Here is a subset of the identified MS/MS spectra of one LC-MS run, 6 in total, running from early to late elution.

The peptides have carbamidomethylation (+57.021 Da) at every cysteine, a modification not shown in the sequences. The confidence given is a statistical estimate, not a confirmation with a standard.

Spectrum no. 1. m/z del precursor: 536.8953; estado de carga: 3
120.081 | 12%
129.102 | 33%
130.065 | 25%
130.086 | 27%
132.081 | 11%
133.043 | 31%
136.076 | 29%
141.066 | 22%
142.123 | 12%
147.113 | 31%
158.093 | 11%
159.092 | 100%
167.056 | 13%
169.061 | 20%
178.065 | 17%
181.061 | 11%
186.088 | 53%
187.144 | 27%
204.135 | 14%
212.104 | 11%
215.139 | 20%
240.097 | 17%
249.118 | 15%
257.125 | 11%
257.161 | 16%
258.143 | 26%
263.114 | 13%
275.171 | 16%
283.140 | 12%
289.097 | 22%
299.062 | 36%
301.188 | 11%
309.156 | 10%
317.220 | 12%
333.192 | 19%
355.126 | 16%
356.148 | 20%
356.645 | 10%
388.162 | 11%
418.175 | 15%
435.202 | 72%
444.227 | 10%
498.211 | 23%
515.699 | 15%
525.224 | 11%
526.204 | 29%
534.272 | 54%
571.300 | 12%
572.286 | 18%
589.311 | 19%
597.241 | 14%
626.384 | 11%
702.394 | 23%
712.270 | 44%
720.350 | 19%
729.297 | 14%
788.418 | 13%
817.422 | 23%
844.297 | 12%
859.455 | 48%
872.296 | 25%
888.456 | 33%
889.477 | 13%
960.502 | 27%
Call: QNYHADCWVCQK
Certainty: 99%
Chemical formula: C68H97N21O21S2; Mass error: +1.9 ppm; Intensity explained: 49%; Measured neutral mass: 1607.664 Da; Stretches of unproven order: Q1-A5
What each peak is:
| m/z | ion |
|---|---|
| 159.092 | imm(W) |
| 435.202 | y3 |
| 534.272 | y4 |
| 712.270 | b6-NH3 |
| 129.102 | y1-H2O |
| 147.113 | y1 |
| 133.043 | imm(C(cam)) |
| 526.204 | b4-NH3 |
| 136.076 | imm(Y) |
| 130.086 | y1-NH3 |
| 258.143 | y2-NH3 |
| 872.296 | b7-NH3 |
| 498.211 | y7²⁺ |
| 289.097 | int(CQ) |
| 356.148 | b6-H2O²⁺ |
| 720.350 | y5 |
| 257.161 | y2-H2O |
| 275.171 | y2 |
| 418.175 | y3-NH3 |
| 729.297 | b6 |
| 597.241 | b5-NH3 |
| 263.114 | b4-H2O²⁺ |
| 525.224 | b4-H2O |
| 388.162 | b3-H2O |
Further peaks fit a co-eluting peptide: ANADIQQWK, 2+, precursor 537.27. Ions: b2 186.088, b3 257.125, y2 333.192, y4 589.311, y5 702.394, y6 817.422, y7 888.456

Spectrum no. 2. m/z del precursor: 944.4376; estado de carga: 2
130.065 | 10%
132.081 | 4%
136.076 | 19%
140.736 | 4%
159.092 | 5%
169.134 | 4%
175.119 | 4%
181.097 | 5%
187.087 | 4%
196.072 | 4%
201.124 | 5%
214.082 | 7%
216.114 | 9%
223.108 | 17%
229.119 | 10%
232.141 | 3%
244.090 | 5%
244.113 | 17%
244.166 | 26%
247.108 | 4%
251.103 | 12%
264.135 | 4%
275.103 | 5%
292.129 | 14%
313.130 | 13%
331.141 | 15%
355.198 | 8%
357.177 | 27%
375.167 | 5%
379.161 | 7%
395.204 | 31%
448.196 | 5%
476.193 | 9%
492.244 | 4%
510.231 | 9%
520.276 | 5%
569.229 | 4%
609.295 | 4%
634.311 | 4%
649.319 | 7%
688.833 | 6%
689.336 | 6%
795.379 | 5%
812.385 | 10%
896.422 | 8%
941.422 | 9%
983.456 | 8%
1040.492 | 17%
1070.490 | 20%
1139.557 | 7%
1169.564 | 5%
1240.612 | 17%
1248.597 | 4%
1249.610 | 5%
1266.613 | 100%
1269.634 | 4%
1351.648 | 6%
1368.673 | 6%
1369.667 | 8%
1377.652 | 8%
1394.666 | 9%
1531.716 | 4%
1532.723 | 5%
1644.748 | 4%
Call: GWSYQPVSSTWVDYGR
Certainty: 99%
Chemical formula: C87H118N22O26; Mass error: +1.0 ppm; Intensity explained: 57%; Measured neutral mass: 1886.861 Da; Stretches of unproven order: G1-S3
What each peak is:
| m/z | ion |
|---|---|
| 1266.613 | y11 |
| 395.204 | y3 |
| 1070.490 | y9 |
| 136.076 | imm(Y) |
| 223.108 | int(SY-CO) |
| 331.141 | b3 |
| 292.129 | int(YQ) |
| 313.130 | b3-H2O |
| 251.103 | int(SY) |
| 1394.666 | y12 |
| 510.231 | y4 |
| 476.193 | b4-H2O |
| 216.114 | a2 |
| 1377.652 | y12-NH3 |
| 983.456 | y8 |
| 896.422 | y7 |
| 379.161 | int(SYQ) |
| 689.336 | y12-H2O²⁺ 13C |
| 688.833 | y12-H2O²⁺ |
| 1249.610 | y11-H2O 13C |
| 795.379 | y6 |
| 1169.564 | y10 |
| 159.092 | imm(W) |
| 375.167 | int(STW) |
| 175.119 | y1 |
| 609.295 | y5 |
| 264.135 | int(YQ-CO) |
| 1248.597 | y11-H2O |
| 232.141 | y2 |

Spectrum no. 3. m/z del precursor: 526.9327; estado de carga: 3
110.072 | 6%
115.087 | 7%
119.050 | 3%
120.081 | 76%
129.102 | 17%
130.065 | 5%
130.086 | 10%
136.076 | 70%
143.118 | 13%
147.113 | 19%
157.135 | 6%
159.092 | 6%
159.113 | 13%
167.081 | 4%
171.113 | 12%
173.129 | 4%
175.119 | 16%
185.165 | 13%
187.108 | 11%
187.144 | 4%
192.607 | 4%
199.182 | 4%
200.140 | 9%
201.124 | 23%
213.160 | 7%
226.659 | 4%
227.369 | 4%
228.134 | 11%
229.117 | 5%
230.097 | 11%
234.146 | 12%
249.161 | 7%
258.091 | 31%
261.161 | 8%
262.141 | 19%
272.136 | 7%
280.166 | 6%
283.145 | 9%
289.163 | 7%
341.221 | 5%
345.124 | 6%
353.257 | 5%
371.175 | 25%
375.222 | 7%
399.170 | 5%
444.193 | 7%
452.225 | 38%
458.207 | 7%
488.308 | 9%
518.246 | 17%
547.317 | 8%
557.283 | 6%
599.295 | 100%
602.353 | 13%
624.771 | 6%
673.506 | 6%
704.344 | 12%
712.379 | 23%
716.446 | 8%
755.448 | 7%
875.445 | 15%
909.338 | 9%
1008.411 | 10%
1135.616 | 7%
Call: VSPCLFYIFYNR
Certainty: 99%
Chemical formula: C76H107N17O18S; Mass error: +3.9 ppm; Intensity explained: 58%; Measured neutral mass: 1577.776 Da; Stretches of unproven order: V1-S2, P3-C4, L5-F6
What each peak is:
| m/z | ion |
|---|---|
| 599.295 | y4 |
| 120.081 | imm(F) |
| 136.076 | imm(Y) |
| 452.225 | y3 |
| 258.091 | int(PC) |
| 371.175 | int(PCL) |
| 712.379 | y5 |
| 518.246 | int(PCLF) |
| 175.119 | y1 |
| 875.445 | y6 |
| 159.113 | a2 |
| 704.344 | b6 |
| 187.108 | b2 |
| 230.097 | int(PC-CO) |
| 261.161 | int(LF) |
| 444.193 | b4 |
| 272.136 | y2-NH3 |
| 289.163 | y2 |
| 458.207 | int(SPCL) |
| 345.124 | int(SPC) |

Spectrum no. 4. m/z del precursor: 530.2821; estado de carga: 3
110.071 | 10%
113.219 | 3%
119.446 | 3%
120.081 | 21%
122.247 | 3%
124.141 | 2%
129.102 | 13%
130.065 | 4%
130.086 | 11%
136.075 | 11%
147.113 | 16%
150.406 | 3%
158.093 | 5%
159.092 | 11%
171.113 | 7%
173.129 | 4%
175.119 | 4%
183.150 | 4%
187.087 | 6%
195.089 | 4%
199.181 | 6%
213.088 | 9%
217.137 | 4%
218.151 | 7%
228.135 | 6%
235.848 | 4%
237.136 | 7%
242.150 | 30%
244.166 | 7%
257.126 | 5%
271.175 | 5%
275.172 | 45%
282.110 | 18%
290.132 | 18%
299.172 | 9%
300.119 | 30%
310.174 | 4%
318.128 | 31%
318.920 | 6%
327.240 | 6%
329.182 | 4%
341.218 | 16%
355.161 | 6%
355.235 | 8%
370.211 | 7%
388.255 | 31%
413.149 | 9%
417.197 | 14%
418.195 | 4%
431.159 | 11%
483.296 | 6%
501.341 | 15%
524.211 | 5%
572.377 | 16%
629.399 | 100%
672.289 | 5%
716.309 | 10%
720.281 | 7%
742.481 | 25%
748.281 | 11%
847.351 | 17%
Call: MWVPDSMIGALIGAK
Certainty: 99%
Chemical formula: C72H117N17O19S2; Mass error: +5.8 ppm; Intensity explained: 65%; Measured neutral mass: 1587.824 Da; Stretches of unproven order: M1-W2, P4-S6
What each peak is:
| m/z | ion |
|---|---|
| 629.399 | y7 |
| 275.172 | y3 |
| 318.128 | b2 |
| 388.255 | y4 |
| 300.119 | b2-H2O |
| 242.150 | int(IGA) |
| 742.481 | y8 |
| 290.132 | a2 |
| 847.351 | b7 |
| 147.113 | y1 |
| 572.377 | y6 |
| 501.341 | y5 |
| 417.197 | b3 |
| 129.102 | y1-H2O |
| 431.159 | int(PDSM) |
| 130.086 | y1-NH3 |
| 159.092 | imm(W) |
| 716.309 | b6 |
| 213.088 | int(PD) |
| 355.235 | int(IGAL) |
| 218.151 | y2 |
| 171.113 | int(IG) |

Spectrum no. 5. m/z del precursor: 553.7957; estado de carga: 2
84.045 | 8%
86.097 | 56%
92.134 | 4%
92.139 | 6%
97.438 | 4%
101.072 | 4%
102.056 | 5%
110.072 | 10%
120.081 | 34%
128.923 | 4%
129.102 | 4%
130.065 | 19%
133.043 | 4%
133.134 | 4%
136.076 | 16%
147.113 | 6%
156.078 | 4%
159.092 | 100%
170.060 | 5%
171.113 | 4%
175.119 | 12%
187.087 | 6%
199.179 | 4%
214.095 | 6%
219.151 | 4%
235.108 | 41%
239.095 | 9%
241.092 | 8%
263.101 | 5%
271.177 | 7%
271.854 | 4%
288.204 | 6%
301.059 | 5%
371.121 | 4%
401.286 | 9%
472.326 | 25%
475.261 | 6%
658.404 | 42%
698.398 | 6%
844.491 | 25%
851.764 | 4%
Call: DFWWALLR
Certainty: 99%
Chemical formula: C56H75N13O11; Mass error: +5.4 ppm; Intensity explained: 67%; Measured neutral mass: 1105.577 Da; Stretches of unproven order: D1-F2
What each peak is:
| m/z | ion |
|---|---|
| 159.092 | imm(W) |
| 86.097 | imm(L/I) |
| 658.404 | y5 |
| 235.108 | a2 |
| 120.081 | imm(F) |
| 472.326 | y4 |
| 844.491 | y6 |
| 175.119 | y1 |
| 401.286 | y3 |
| 271.177 | y2-NH3 |
| 288.204 | y2 |
| 263.101 | b2 |

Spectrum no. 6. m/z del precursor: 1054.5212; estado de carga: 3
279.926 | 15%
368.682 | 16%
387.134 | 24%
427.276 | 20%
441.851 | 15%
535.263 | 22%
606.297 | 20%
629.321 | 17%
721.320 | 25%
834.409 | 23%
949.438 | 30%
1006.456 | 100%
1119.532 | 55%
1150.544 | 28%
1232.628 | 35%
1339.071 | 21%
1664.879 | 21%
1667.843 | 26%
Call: LADDSAAAESHNISFLSSLLLGDIDACLDK
Certainty: 90%
Chemical formula: C135H217N35O50S; Mass error: +5.8 ppm; Intensity explained: 60%; Measured neutral mass: 3160.542 Da; Stretches of unproven order: L1-L19, C27-K30
What each peak is:
| m/z | ion |
|---|---|
| 1006.456 | y9 |
| 1119.532 | y10 |
| 1232.628 | y11 |
| 949.438 | y8 |
| 721.320 | y6 |
| 834.409 | y7 |
| 535.263 | y4 |
| 606.297 | y5 |

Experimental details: Digestion of the proteins employed trypsin. Dissociation method: HCD.